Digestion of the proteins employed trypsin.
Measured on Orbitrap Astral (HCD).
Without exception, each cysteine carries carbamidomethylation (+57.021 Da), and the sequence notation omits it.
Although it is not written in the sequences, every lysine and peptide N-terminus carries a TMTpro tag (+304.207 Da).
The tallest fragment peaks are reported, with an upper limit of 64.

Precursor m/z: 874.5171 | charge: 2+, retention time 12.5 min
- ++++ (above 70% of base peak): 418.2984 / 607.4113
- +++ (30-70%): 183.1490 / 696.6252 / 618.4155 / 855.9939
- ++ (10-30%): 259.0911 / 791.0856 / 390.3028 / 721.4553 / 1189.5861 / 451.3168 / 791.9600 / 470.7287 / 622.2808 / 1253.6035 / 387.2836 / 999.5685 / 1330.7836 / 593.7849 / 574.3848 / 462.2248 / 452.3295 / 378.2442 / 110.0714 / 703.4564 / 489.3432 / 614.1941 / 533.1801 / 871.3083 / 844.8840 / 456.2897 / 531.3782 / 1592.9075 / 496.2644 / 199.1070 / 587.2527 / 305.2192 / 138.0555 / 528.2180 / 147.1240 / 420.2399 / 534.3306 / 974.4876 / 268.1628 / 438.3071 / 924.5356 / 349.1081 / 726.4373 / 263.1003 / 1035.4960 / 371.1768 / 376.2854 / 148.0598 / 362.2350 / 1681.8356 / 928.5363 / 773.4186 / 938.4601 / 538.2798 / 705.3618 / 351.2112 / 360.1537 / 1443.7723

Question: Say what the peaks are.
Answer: 451.3168 y1, 607.4113 y3, 928.5363 y6, 999.5685 y7, 418.2984 b1, 531.3782 b2, 618.4155 b3, 390.3028 a1

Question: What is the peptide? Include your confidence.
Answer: {"LLSMAYSAVGK": "very high"}

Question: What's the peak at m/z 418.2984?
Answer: m/z 418.2984 is assigned as b1, that is, the first residue (L), charge 1+.